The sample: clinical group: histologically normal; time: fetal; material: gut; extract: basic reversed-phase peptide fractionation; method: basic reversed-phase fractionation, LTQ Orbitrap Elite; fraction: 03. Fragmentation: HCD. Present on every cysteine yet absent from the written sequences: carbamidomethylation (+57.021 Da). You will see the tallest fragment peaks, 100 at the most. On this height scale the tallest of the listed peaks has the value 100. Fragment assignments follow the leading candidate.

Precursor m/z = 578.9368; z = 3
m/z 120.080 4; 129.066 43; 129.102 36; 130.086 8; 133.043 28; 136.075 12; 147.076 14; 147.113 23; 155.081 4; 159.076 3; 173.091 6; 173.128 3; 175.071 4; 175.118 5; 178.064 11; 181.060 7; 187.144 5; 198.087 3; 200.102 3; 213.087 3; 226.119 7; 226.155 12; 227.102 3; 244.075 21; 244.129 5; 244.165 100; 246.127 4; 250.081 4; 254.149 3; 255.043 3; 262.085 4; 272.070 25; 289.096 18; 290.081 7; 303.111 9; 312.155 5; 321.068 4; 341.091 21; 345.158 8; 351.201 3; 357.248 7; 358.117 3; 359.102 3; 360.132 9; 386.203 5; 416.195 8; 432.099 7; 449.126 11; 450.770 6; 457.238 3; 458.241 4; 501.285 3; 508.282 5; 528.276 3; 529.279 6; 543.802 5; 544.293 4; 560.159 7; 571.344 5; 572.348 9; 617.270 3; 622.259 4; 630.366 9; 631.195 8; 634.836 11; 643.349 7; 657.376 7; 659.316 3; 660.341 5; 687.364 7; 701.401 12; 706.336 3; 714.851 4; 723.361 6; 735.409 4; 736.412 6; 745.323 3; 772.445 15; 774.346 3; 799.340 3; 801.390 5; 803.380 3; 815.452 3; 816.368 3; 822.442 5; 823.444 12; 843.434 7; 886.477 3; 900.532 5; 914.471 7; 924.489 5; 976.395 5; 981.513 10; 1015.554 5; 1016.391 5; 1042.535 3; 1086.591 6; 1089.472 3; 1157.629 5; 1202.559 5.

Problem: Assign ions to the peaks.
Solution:
* 147.113 = y1
* 244.165 = y2
* 357.248 = y3
* 630.366 = y5
* 701.401 = y6
* 351.201 = y6 2+
* 772.445 = y7
* 900.532 = y8
* 450.770 = y8 2+
* 1015.554 = y9
* 508.282 = y9 2+
* 1086.591 = y10
* 543.802 = y10 2+
* 1157.629 = y11
* 643.349 = y12 2+
* 723.361 = y13 2+
* 803.380 = y14 2+
* 290.081 = b2
* 129.102 = y1-H2O
* 130.086 = y1-NH3
* 226.155 = y2-H2O
* 634.836 = y12-NH3 2+
* 714.851 = y13-NH3 2+
* 272.070 = b2-H2O
* 432.099 = b3-H2O
* 560.159 = b4-H2O
* 631.195 = b5-H2O
* 1016.391 = b9-H2O
* 262.085 = a2
* 303.111 = internal AAC
* 345.158 = internal ACL
* 360.132 = internal CQA
* 386.203 = internal AADK
* 416.195 = internal AACL
* 449.126 = internal CCQ
* 458.241 = internal ACLL
* 133.043 = C(cam) immonium

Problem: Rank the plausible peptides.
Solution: ECCQAADKAACLLPK
Match probability: 0.99

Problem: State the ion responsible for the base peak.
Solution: Identity of m/z 244.165: y2 - the last 2 residues (PK), charge 1+.

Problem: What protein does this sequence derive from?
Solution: Albumin (ALB, P02768), residues 191 to 205.

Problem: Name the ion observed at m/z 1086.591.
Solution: The peak at m/z 1086.591 comes from y10, that is, the last 10 residues (ADKAACLLPK), charge 1+.

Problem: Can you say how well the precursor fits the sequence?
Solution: Theoretical m/z 578.9372; mass error -0.8 ppm.